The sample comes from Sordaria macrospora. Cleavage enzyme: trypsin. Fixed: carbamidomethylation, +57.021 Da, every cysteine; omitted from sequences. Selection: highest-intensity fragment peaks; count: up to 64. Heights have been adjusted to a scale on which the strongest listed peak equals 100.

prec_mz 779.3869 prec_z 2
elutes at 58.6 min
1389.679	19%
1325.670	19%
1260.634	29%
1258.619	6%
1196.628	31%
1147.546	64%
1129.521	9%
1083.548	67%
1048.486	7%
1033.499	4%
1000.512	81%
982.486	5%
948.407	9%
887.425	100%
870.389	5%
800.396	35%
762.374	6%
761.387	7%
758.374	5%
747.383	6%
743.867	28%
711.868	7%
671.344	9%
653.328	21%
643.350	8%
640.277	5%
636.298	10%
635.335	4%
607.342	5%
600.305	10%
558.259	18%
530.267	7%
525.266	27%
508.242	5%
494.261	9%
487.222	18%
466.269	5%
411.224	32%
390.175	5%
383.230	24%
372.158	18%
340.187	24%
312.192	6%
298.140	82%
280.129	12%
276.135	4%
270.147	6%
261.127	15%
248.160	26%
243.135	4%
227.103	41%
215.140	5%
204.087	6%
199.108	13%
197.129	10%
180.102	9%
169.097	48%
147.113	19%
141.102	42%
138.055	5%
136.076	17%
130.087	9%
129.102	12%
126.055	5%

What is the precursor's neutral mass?
1556.759 Da, i.e. (m/z − 1.00728) × 2.

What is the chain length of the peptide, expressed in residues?
The peptide has 13 residues.

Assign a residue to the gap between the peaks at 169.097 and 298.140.
Spacing 129.043 -> glutamate (E), residue mass 129.043.

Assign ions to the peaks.
129.102  y1-18
130.087  y1-17
136.076  immonium Y
141.102  a2
147.113  y1
169.097  b2
199.108  PE-28 internal
215.140  EI-28 internal
227.103  PE internal
243.135  EI internal
248.160  y2
261.127  IM(+15.99) internal
270.147  a3
276.135  FQ internal
280.129  b3-18
298.140  b3
340.187  PEI internal
383.230  a4
390.175  FQN internal
411.224  b4
487.222  PEIM(+15.99) internal
494.261  b5-64
508.242  y4-17
525.266  y4
530.267  a5
558.259  b5
600.305  PEIM(+15.99)L internal
607.342  b6-64
636.298  y5-17
643.350  a6
653.328  y5
671.344  b6
711.868  y12-64(2+)
743.867  y12(2+)
747.383  prec-64(2+)
758.374  b7
800.396  y6
887.425  y7
1000.512  y8
1033.499  b9
1083.548  y9-64
1147.546  b10
1196.628  y10-64
1260.634  y10
1325.670  y11-64
1389.679  y11

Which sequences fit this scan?
APEIM(+15.99)LSFQNYTK
Est. probability: 99%

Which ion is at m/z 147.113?
That peak, m/z 147.113, is y1: the last residue (K), charge 1+.

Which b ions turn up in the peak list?
b2, b3, b4, b5, b6, b7, b9 and b10.